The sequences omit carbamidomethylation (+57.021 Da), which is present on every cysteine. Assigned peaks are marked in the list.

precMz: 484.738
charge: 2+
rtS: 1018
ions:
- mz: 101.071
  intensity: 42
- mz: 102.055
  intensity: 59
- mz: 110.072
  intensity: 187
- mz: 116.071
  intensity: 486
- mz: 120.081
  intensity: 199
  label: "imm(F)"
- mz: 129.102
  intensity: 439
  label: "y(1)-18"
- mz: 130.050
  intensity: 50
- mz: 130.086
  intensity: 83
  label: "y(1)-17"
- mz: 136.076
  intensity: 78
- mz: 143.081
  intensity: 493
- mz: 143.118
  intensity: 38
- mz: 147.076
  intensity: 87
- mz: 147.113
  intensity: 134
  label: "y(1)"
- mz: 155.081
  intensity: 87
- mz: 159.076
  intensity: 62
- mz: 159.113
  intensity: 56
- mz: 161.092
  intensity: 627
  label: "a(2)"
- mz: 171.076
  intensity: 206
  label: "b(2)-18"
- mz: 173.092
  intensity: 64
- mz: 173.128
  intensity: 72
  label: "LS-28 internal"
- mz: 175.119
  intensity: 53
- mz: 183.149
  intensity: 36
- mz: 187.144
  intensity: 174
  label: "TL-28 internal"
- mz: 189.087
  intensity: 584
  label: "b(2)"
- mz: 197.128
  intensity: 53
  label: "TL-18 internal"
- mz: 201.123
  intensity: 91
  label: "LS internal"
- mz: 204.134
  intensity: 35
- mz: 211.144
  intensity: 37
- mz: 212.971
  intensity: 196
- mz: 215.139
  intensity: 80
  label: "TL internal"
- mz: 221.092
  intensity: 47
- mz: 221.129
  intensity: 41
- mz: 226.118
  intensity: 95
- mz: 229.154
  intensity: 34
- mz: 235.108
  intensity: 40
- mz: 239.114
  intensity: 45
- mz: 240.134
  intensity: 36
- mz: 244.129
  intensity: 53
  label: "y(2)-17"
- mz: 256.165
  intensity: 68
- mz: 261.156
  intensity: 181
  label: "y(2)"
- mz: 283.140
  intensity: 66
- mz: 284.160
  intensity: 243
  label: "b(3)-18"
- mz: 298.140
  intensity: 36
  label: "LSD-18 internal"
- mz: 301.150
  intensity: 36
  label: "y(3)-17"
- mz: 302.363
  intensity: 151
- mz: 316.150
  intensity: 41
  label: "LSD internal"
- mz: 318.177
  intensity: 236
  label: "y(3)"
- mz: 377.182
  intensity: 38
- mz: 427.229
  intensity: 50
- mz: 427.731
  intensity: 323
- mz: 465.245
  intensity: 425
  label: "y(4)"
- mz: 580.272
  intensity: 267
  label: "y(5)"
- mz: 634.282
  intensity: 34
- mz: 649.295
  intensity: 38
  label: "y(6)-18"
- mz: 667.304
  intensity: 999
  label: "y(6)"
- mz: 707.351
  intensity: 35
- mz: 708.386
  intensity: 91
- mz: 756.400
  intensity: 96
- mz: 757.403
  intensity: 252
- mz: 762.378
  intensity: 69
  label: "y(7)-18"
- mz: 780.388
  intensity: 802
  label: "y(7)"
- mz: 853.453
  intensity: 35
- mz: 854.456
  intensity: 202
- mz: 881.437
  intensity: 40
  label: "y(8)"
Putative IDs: {"STLSDFGNK": "almost certain"}
Mods: none
Chemical formula: C41H65N11O16
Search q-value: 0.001
From protein: Type IV secretion protein IcmL (JBJ86_10460, A0AAN5T1P1)
Precursor neutral mass: 967.461 Da

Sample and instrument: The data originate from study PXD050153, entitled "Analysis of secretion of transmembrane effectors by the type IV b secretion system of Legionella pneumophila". organism=Legionella pneumophila. For digestion, trypsin was used. Fragmentation was carried out by HCD, with Q Exactive as the instrument.